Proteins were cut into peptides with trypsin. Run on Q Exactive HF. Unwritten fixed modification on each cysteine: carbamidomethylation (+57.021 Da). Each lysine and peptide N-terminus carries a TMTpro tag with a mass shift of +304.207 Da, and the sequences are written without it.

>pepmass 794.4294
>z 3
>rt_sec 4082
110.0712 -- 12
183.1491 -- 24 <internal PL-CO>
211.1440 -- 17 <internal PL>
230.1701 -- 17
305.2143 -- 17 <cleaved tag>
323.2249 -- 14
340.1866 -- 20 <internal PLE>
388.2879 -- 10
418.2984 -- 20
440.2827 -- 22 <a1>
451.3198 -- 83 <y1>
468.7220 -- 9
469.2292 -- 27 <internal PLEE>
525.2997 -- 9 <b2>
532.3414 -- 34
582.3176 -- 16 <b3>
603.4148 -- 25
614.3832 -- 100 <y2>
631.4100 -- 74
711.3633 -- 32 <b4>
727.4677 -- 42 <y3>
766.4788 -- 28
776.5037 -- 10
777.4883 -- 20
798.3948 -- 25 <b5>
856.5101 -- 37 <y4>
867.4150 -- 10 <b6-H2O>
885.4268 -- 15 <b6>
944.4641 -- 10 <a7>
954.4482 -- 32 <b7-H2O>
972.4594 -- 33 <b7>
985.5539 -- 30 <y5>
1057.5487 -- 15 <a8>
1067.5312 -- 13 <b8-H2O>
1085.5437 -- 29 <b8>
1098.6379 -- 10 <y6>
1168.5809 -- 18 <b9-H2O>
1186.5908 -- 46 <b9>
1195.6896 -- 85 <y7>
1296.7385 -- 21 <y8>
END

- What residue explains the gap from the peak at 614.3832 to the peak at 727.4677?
  Peak-to-peak difference 113.0845; matches leucine or isoleucine (L/I), residue mass 113.0841.

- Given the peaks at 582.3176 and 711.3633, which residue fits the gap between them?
  Between the peaks lies a gap of 129.0457, matching glutamate (E), for which the residue mass is 129.0426.

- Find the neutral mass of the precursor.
  Using (m/z − 1.00728) × 3, the mass is 2380.266 Da.

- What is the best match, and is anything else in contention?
  - YGGESSSITPLEELYK (almost certain)

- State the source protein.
  Rab GDP dissociation inhibitor alpha (Gdi1, P50398), residues 39 to 54.